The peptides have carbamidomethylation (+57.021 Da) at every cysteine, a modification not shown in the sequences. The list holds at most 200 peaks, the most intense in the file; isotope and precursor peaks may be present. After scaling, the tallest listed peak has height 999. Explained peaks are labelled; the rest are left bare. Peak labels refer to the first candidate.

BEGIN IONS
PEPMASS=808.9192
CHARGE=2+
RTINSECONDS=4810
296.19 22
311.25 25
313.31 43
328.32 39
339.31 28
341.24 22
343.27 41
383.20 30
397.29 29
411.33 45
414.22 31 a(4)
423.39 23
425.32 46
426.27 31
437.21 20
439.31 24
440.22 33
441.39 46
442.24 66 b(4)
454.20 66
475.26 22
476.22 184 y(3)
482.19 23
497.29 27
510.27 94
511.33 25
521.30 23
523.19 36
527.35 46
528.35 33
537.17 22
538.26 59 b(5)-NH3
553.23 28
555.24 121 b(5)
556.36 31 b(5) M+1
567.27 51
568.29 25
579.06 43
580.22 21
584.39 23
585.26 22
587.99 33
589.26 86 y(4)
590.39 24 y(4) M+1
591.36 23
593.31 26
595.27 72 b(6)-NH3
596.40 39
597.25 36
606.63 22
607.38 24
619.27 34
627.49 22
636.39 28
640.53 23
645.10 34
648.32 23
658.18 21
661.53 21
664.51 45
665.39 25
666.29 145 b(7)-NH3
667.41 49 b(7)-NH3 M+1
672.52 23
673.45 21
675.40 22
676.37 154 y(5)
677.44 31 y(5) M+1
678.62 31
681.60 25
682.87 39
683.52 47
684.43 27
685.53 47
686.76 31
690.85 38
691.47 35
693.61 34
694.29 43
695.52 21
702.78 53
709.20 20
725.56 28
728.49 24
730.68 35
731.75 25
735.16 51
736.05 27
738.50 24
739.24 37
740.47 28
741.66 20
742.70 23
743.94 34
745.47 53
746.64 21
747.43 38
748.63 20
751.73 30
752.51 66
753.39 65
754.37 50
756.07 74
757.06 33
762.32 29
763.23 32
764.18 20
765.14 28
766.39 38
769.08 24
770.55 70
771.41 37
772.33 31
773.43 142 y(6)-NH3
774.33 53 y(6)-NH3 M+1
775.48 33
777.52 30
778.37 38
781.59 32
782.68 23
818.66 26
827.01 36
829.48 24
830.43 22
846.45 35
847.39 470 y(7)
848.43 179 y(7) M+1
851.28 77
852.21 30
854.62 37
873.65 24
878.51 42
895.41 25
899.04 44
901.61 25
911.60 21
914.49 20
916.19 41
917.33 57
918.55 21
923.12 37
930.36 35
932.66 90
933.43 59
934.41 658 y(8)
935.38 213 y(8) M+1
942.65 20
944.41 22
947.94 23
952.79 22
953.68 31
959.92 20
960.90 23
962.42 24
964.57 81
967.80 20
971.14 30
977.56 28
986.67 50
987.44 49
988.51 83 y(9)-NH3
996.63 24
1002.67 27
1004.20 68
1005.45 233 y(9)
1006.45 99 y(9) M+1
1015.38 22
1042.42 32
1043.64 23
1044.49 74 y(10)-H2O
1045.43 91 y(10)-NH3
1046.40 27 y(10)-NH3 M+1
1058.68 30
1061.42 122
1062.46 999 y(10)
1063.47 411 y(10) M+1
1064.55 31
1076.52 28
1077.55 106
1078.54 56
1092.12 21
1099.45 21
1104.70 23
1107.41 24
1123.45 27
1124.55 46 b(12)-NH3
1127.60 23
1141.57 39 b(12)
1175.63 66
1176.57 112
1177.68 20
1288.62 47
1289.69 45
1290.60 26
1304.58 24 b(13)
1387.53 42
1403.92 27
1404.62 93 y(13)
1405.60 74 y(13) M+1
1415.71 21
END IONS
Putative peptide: IVDNLGASGNSLYQR[Label:13C(6)15N(4)] - 99%
Molecular formula: C62[13C]6H111N17[15N]4O24
Matched intensity: 46%
Backbone bonds with an ion: 10 of 14
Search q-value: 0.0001
Protein's organism: Homo sapiens
Precursor neutral mass: 1615.824 Da
Residues whose order the peaks leave open: I1-V2, D3-N4, G9-N10, Q14-R15

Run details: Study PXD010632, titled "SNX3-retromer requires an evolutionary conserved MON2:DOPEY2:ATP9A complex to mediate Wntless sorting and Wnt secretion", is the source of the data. Species of origin: Homo sapiens. Conditions of this sample: strain: RPE-1; material: cell lysate; extract: GFP nanotrap immunoprecipitation; silac channels: GFP (light), GFP-SNX3 (medium), GFP-SNX12 (heavy). Proteolytic enzyme: trypsin. Acquired on LTQ Orbitrap Velos with CID. The fragment scans are low resolution (about ±0.5 m/z).